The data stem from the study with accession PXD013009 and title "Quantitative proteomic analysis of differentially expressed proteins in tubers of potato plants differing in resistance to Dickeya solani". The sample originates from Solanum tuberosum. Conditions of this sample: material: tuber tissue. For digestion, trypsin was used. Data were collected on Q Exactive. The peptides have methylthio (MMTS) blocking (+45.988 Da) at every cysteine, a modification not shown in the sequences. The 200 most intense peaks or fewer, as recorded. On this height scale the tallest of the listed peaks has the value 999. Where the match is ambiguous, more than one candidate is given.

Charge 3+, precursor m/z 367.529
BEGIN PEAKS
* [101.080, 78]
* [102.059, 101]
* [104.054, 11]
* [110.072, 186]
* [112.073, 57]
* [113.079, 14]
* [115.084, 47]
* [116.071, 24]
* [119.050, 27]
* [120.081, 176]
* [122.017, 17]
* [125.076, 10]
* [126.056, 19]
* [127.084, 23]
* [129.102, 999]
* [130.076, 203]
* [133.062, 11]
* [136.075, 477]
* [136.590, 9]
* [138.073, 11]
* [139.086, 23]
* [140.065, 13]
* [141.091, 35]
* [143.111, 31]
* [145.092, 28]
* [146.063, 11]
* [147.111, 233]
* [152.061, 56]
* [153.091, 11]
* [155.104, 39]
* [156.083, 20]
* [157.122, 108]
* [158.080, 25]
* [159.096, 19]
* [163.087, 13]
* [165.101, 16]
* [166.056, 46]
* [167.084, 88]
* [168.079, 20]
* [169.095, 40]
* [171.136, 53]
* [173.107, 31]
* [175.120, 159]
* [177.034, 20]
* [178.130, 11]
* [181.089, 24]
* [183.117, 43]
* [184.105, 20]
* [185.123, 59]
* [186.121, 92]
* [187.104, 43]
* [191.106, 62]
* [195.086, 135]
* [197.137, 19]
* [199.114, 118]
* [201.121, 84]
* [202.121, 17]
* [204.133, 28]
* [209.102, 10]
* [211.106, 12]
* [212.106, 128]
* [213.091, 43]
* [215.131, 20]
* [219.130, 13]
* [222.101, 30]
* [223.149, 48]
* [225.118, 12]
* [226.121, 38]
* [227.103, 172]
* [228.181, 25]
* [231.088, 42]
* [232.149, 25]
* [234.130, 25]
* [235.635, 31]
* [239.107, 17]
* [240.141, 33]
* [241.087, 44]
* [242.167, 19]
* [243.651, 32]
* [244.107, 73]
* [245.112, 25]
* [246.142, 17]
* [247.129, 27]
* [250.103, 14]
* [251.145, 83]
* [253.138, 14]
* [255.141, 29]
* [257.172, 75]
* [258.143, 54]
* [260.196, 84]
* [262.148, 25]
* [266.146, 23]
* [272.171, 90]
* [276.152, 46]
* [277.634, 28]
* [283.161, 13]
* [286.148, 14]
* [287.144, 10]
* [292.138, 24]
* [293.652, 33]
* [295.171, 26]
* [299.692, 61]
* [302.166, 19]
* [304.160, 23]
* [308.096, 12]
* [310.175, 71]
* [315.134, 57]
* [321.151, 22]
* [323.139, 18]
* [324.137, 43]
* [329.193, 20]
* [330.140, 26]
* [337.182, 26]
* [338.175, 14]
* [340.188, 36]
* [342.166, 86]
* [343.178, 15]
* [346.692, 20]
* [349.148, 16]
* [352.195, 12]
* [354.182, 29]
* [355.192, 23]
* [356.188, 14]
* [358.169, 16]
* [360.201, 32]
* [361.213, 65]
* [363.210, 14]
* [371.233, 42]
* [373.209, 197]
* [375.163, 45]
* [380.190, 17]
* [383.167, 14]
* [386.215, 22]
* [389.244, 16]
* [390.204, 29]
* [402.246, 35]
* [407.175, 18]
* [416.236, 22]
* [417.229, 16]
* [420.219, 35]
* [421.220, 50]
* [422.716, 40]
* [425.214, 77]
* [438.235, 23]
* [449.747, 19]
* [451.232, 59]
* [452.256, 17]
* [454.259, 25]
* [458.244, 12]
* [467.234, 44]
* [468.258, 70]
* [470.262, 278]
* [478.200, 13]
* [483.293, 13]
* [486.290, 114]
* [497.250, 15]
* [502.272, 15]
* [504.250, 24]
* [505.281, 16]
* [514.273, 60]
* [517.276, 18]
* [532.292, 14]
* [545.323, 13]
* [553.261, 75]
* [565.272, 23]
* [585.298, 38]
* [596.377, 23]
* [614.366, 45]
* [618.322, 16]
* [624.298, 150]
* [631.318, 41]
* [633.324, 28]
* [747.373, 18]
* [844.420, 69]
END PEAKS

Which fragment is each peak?
y1-H2O (129.10), imm. Y (136.08), y1 (147.11), b4-NH3^2 (169.10), y3^2 (187.10), b5-NH3^2 (226.12), y4^2 (235.64), y2-H2O (258.14), y2 (276.15), b4-NH3 (337.18), y3-H2O (355.19), y3-NH3 (356.19), y3 (373.21), internal PNY (375.16), y7^2 (422.72), b5-NH3 (451.23), y4-H2O (452.26), b5 (468.26), y4 (470.26), b6 (631.32), y5 (633.32), y6 (747.37), y7 (844.42)

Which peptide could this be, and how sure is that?
AGKPNYPPEK (confidence 99%)

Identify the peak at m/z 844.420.
m/z 844.420 corresponds to y7, i.e. the last 7 residues (PNYPPEK), charge 1+.

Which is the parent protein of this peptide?
Alpha-glucan water dikinase, chloroplastic (R1, Q9AWA5), residues 309 to 318; number of other genes with the same peptide: 2.